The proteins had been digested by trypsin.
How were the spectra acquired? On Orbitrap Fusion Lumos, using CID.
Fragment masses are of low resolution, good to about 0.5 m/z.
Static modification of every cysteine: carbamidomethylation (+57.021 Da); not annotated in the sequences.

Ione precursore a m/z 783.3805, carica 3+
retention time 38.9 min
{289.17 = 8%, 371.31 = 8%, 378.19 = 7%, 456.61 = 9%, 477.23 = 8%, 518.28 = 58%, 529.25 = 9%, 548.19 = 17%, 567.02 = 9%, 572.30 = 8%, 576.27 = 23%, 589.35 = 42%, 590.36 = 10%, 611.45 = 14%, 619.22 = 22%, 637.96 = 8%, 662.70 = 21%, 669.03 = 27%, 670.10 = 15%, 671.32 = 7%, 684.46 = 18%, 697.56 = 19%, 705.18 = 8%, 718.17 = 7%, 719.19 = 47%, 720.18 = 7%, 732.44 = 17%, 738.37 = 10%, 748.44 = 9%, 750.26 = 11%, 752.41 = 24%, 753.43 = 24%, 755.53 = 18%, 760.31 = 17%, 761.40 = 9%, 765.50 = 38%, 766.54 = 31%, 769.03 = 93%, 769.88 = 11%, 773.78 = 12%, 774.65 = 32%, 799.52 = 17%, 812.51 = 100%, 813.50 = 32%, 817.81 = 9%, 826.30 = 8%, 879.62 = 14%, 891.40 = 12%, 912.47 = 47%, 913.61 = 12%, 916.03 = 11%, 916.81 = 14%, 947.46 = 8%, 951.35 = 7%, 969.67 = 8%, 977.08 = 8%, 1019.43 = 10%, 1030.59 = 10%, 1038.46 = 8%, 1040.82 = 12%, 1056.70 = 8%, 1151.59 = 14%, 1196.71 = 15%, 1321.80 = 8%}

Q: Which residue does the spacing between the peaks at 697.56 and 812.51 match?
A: The spacing comes out at 114.95. That corresponds to aspartate (D), residue mass 115.03.

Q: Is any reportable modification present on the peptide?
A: No modification to report.

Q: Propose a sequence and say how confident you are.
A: VHPHLIDPPSDDICYATQNR - probable, 90%

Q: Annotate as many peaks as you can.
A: 289.17 -> y(2)+, 518.28 -> y(4)+, 572.30 -> y(5)-NH3+, 589.35 -> y(5)+, 590.36 -> y(5)+ isotope, 662.70 -> b(12)++ or y(11)-H2O++, 697.56 -> b(6)+, 719.19 -> b(13)++, 752.41 -> y(6)+, 769.03 -> y(13)++, 812.51 -> b(7)+, 813.50 -> b(7)+ isotope, 826.30 -> y(14)++, 912.47 -> y(7)+, 913.61 -> y(7)+ isotope, 916.03 -> b(16)++, 1030.59 -> b(18)++, 1056.70 -> y(18)++

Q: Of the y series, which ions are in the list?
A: y2, y4, y5, y6, y7, y13, y14 and y18.

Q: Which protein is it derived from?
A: 4-hydroxy-3-methylbut-2-enyl diphosphate reductase (ispH, A0A9X5LTW0), residues 186 to 205.

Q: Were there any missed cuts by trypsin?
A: No missed sites.

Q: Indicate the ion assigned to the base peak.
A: m/z 812.51 is labelled b(7)+, which refers to the first 7 residues (VHPHLID), charge 1+.